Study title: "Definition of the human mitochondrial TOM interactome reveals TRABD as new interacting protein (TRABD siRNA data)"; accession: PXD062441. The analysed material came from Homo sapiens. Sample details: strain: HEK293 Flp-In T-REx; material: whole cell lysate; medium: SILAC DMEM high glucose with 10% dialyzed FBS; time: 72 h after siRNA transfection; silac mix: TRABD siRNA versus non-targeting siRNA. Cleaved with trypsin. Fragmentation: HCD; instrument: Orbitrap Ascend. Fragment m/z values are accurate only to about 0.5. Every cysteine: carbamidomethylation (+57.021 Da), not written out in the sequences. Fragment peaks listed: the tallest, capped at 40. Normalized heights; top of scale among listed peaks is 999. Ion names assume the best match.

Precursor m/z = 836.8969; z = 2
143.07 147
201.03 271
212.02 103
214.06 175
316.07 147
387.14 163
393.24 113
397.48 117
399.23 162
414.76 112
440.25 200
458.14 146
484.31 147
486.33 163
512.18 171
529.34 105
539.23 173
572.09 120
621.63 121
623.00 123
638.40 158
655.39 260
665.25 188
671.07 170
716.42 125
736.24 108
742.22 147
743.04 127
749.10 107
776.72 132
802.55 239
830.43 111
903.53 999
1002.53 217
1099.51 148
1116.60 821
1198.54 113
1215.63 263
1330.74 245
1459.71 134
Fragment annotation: 655.39 [y5], 802.55 [y6], 903.53 [y7], 1002.53 [y8], 1116.60 [y9], 1215.63 [y10], 1330.74 [y11], 1459.71 [y12], 143.07 [b2], 214.06 [b3], 458.14 [b5], 393.24 [y3-H2O], 638.40 [y5-NH3], 1099.51 [y9-NH3], 1198.54 [y10-NH3], 440.25 [b5-H2O], 539.23 [b6-H2O], 529.34 [a6]
Top candidate: AAAEDVNVTFEDQQK[Label:13C(6)15N(2)]
How sure: secure, 99%
Also possible: -
Modified residues: a heavy SILAC label on K15
Explained intensity: 60%
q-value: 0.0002
Source protein: Prefoldin subunit 4 (PFDN4, Q9NQP4)
Location: 8-22
Organism: Homo sapiens
Measured neutral mass: 1671.779 Da